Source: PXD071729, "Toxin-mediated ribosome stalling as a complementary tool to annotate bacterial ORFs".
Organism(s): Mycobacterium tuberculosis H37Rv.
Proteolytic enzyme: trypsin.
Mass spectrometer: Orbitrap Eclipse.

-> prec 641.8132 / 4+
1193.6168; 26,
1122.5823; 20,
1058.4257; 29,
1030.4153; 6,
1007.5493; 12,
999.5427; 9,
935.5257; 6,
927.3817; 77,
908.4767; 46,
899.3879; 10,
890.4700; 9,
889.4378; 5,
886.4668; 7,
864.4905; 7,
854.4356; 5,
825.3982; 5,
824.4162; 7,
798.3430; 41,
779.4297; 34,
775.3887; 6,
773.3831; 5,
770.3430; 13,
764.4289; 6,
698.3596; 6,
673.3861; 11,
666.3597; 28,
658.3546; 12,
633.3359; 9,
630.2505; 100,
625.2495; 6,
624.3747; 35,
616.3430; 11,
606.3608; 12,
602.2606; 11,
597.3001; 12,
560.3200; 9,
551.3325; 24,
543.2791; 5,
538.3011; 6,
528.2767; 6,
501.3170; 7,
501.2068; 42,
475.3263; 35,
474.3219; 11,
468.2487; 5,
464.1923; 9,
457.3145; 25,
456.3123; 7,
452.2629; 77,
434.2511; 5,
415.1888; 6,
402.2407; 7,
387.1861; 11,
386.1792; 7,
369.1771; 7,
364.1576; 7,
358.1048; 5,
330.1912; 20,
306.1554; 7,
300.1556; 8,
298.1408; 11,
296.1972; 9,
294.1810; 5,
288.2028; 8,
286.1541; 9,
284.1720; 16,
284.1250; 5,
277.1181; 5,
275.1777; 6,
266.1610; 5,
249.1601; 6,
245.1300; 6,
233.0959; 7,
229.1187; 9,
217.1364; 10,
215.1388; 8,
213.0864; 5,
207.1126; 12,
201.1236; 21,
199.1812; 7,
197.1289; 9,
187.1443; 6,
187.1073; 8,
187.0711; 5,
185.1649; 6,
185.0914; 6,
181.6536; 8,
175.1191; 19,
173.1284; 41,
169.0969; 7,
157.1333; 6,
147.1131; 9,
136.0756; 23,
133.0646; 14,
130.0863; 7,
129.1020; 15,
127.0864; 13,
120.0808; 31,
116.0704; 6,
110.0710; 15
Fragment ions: 147.11: y1, 284.17: y2, 452.26: y4, 551.33: y5, 666.36: y6, 908.48: y8, 1007.55: y9, 1122.58: y10, 1193.62: y11, 386.18: b3, 501.21: b4, 630.25: b5, 364.16: b6^2+, 798.34: b7, 927.38: b8, 464.19: b8^2+, 1058.43: b9, 129.10: y1-H2O, 130.09: y1-NH3, 266.16: y2-H2O, 434.25: y4-H2O, 890.47: y8-H2O, 770.34: b14-H2O^2+, 899.39: a8, 169.10: internal-PA, 173.13: internal-LS-CO, 187.07: internal-AD, 197.13: internal-VP, 201.12: internal-LS, 217.14: internal-ML-CO, 229.12: internal-VE, 245.13: internal-ML, 298.14: internal-EPA, 300.16: internal-IAD, 306.16: internal-PAH, 387.19: internal-SIAD, 110.07: immonium H
Top hit: RNDDEPAEMLSIADVEIDVPAHK, 99%
Error: +0.5 ppm | Backbone bonds with an ion: 16 of 22 | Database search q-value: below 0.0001 | Protein: DNA-binding response regulator MtrA (mtrA, P9WGM7) | Location: 122-144 | Taxon: Mycobacterium tuberculosis | Neutral mass: 2563.224 Da | Stretches of unproven order: R1-D3, L10-I12, E16-I17, P20-A21